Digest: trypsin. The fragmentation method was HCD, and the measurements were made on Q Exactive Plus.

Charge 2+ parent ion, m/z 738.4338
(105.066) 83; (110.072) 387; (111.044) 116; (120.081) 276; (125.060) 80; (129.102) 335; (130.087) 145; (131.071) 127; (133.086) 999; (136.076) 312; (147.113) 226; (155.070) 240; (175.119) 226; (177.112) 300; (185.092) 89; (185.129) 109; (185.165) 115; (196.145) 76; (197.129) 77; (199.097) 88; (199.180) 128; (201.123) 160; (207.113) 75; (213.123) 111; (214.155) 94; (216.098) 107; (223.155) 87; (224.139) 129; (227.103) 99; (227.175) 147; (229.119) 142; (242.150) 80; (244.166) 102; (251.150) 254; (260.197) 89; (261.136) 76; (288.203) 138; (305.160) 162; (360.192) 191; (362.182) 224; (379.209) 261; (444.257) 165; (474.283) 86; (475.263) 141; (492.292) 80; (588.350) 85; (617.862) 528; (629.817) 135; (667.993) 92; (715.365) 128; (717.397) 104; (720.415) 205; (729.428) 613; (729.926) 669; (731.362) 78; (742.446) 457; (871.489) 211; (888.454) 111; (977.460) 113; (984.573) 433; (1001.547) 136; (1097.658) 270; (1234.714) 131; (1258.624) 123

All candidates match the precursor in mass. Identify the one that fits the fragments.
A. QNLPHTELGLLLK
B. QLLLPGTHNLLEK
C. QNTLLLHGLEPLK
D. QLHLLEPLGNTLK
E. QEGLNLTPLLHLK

D, that is, QLHLLEPLGNTLK. Matches among the b and y ions: 2 for A, 4 for B, 2 for C, 11 for D and 2 for E.

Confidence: very strong
Annotation:
y(1) 147.11
y(2) 260.20
y(7) 742.45
y(8) 871.49
y(9) 984.57
y(10) 1097.66
y(11) 1234.71
y(11)++ 617.86
b(2) 242.15
b(3) 379.21
b(4) 492.29
y(1)-H2O 129.10
y(1)-NH3 130.09
b(2)-H2O 224.14
b(3)-NH3 362.18
b(4)-H2O 474.28
b(4)-NH3 475.26
b(5)-NH3 588.35
b(6)-NH3 717.40
a(2) 214.16
parent-H2O++ 729.43
parent-NH3++ 729.93
int LL-CO 199.18
int NT 216.10
int LH-CO 223.16
int EP 227.10
int LL 227.18
int LH 251.15
H immonium 110.07